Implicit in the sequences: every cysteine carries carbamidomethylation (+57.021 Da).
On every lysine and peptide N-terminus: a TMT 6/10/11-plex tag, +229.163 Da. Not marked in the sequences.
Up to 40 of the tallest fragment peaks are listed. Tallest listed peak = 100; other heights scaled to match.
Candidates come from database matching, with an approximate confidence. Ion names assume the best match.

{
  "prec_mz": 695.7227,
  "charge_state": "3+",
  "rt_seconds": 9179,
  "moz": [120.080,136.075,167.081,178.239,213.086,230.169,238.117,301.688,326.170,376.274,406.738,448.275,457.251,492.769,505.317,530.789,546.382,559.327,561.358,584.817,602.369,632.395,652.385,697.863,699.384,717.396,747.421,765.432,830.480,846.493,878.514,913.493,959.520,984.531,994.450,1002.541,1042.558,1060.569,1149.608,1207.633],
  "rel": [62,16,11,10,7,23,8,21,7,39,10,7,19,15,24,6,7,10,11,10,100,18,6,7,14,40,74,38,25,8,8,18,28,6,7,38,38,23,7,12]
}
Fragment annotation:
376.274 → y1+ +K
505.317 → y2+ +E
602.369 → y3+ +P
301.688 → y3++
765.432 → y4+ +Y
878.514 → y5+ +L
559.327 → b3+ +SLE
717.396 → b5+ +GT
830.480 → b6+ +L
959.520 → b7+ +E
1060.569 → b8+ +T
1207.633 → b9+ +F
747.421 → y4-H2O+
699.384 → b5-H2O+
1042.558 → b8-H2O+
120.080 → immonium F
136.075 → immonium Y
230.169 → tag ion
Proposed peptide: SLEGTLETFLYPEK, probability 0.99
Formula: C91[13C]8H155N17[15N]2O29
Calculated monoisotopic mass: 2084.1447 Da
Share of listed intensity explained: 71%
Cleavages seen: 10 of 13
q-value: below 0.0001
Taxon: Felis catus
Measured neutral mass: 2084.146 Da
Residues the ladder does not order: S1-E3, G4-T5

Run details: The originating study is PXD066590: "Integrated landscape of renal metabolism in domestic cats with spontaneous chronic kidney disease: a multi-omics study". The sample is from Felis catus. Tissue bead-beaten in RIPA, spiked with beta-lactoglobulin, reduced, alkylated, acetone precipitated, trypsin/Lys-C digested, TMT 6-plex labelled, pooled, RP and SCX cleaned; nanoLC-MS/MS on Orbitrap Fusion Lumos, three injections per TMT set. Recorded for this sample: material: kidney cortex. Peptides were generated by digestion with trypsin. MS/MS acquired on Orbitrap Fusion Lumos.